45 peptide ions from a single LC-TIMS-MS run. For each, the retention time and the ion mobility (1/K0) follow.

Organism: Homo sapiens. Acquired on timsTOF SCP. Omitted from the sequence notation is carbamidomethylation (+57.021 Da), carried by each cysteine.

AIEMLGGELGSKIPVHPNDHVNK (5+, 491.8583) RT 35.9 min; 1/K0 = 0.785
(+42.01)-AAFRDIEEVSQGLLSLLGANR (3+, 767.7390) RT 65.2 min; 1/K0 = 1.029
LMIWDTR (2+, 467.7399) RT 36.7 min; 1/K0 = 0.814
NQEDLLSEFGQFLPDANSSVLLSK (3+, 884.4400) RT 62.3 min; 1/K0 = 1.000
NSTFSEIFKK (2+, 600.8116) RT 30.7 min; 1/K0 = 0.918
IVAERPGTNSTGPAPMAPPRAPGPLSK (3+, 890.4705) RT 28.7 min; 1/K0 = 1.006
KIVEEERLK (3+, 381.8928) RT 12.9 min; 1/K0 = 0.699
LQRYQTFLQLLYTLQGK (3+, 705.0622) RT 60.2 min; 1/K0 = 0.956
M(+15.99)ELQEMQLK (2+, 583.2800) RT 32.5 min; 1/K0 = 0.917
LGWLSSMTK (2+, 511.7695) RT 38.6 min; 1/K0 = 0.834
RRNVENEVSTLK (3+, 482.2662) RT 14.6 min; 1/K0 = 0.821
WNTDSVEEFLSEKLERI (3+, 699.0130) RT 56.7 min; 1/K0 = 0.932
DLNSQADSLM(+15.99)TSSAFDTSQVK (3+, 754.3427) RT 41.9 min; 1/K0 = 0.989
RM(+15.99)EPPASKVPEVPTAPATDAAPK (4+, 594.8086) RT 25.0 min; 1/K0 = 0.928
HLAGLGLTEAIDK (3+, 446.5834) RT 34.0 min; 1/K0 = 0.777
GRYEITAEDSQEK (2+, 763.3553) RT 15.1 min; 1/K0 = 1.007
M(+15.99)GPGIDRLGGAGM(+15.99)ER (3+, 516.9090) RT 27.0 min; 1/K0 = 0.770
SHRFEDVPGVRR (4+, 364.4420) RT 15.3 min; 1/K0 = 0.703
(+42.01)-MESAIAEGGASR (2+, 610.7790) RT 28.8 min; 1/K0 = 0.972
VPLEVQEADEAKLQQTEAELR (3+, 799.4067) RT 37.5 min; 1/K0 = 1.043
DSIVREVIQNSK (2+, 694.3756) RT 30.9 min; 1/K0 = 0.990
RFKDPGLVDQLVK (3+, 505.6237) RT 32.4 min; 1/K0 = 0.823
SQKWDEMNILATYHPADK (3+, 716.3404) RT 38.1 min; 1/K0 = 0.952
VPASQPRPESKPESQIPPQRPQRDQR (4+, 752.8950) RT 13.7 min; 1/K0 = 0.923
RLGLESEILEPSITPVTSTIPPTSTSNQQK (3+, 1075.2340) RT 46.2 min; 1/K0 = 1.054
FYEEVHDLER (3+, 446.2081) RT 24.7 min; 1/K0 = 0.791
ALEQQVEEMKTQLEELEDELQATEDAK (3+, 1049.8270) RT 61.6 min; 1/K0 = 1.083
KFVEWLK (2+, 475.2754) RT 31.3 min; 1/K0 = 0.821
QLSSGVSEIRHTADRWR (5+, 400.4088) RT 26.5 min; 1/K0 = 0.728
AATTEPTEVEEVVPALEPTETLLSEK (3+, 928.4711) RT 53.2 min; 1/K0 = 1.154
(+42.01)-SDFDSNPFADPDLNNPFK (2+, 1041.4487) RT 54.3 min; 1/K0 = 1.188
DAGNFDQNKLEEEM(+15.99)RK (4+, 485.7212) RT 26.3 min; 1/K0 = 0.766
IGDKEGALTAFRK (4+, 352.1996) RT 20.9 min; 1/K0 = 0.691
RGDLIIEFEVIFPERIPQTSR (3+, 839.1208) RT 55.2 min; 1/K0 = 1.042
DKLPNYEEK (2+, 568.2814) RT 15.0 min; 1/K0 = 0.883
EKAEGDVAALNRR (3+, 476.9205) RT 13.6 min; 1/K0 = 0.819
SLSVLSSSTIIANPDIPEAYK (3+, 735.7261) RT 48.1 min; 1/K0 = 0.985
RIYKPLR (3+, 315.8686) RT 15.4 min; 1/K0 = 0.649
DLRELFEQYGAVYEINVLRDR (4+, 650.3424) RT 59.2 min; 1/K0 = 0.906
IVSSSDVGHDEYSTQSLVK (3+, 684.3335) RT 26.5 min; 1/K0 = 0.968
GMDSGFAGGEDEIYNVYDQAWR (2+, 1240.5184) RT 49.1 min; 1/K0 = 1.247
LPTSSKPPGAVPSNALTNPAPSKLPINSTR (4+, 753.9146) RT 34.3 min; 1/K0 = 0.997
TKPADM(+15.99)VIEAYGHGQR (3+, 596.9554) RT 26.6 min; 1/K0 = 0.864
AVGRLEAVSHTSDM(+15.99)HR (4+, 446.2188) RT 15.6 min; 1/K0 = 0.729
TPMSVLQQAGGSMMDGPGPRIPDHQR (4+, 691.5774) RT 40.4 min; 1/K0 = 0.880